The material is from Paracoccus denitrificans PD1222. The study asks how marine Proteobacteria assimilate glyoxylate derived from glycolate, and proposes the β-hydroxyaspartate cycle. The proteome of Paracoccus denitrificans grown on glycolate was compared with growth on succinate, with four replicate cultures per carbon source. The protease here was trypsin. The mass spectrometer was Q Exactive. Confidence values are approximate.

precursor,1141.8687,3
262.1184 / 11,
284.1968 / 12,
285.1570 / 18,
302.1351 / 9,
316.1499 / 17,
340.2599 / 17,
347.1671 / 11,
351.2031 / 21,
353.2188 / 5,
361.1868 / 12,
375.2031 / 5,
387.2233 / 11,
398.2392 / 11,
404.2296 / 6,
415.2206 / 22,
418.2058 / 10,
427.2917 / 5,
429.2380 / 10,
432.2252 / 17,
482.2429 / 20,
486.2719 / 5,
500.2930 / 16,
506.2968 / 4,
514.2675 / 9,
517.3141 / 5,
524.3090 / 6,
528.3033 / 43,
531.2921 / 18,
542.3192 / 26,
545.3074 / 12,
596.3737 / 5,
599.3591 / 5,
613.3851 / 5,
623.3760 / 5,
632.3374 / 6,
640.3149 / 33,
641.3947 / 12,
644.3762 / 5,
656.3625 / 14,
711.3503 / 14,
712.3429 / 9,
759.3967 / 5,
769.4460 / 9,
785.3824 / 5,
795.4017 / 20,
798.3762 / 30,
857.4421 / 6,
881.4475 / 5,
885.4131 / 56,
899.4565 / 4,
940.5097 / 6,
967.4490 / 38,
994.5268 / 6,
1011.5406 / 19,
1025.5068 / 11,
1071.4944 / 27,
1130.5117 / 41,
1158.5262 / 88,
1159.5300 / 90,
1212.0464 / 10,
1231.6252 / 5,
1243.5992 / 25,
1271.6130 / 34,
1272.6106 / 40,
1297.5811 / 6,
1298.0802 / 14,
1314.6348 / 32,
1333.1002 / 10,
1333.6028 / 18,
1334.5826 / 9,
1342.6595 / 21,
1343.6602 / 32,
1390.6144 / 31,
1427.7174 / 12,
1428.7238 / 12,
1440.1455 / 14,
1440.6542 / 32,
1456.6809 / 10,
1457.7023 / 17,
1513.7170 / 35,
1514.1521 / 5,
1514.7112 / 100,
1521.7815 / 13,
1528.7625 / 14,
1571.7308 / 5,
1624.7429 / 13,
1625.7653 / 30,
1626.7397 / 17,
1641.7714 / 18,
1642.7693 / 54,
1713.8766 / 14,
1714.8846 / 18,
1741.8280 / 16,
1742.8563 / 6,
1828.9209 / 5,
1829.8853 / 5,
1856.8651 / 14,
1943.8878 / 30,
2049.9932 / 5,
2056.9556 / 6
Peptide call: IGLNFVDAGDEEDGYDGKTIALYGDYTLADGR, 0.99
PTMs: none | Error: +1.5 ppm | Matched intensity: 29% | From protein: Outer membrane porin (Pden_2763, A1B5Q3) | Location: 286-317 | Observed mass: 3422.584 Da | Residues whose order the peaks leave open: I1-L3, G9-Y15, G17-K18, G24-D25, D30-R32
Identified fragments: y3 (347.1671), y4 (418.2058), y5 (531.2921), y6 (632.3374), y7 (795.4017), y9 (967.4490), y10 (1130.5117), y11 (1243.5992), y12 (1314.6348), y13 (1427.7174), y14 (1528.7625), y16 (1713.8766), y16++ (857.4421), y17 (1828.9209), y24++ (1297.5811), y25++ (1333.1002), y26++ (1390.6144), y27++ (1440.1455), b3 (284.1968), b4 (398.2392), b5 (545.3074), b6 (644.3762), b7 (759.3967), y5-NH3 (514.2675), a5 (517.3141), int GLN (285.1570), int NFV (361.1868), int LNF (375.2031), int GLNF (432.2252), y24++ iso1 (1298.0802), y25++ iso1 (1333.6028), y13 iso1 (1428.7238), y27++ iso1 (1440.6542), y16 iso1 (1714.8846)
Apparently also in the isolation window: ILISDVQGNAISWSSAGTMGFK, charge 2, m/z 1141.58; its peaks: b3 (340.2599), y3 (351.2031), b4 (427.2917), y4 (482.2429), b5 (542.3192), y6 (640.3149), y7 (711.3503), b7 (769.4460), y8 (798.3762), y9 (885.4131), b9 (940.5097), b10 (1011.5406), y10 (1071.4944), y11 (1158.5262), y12 (1271.6130), y14 (1456.6809), y15 (1513.7170), y16 (1641.7714)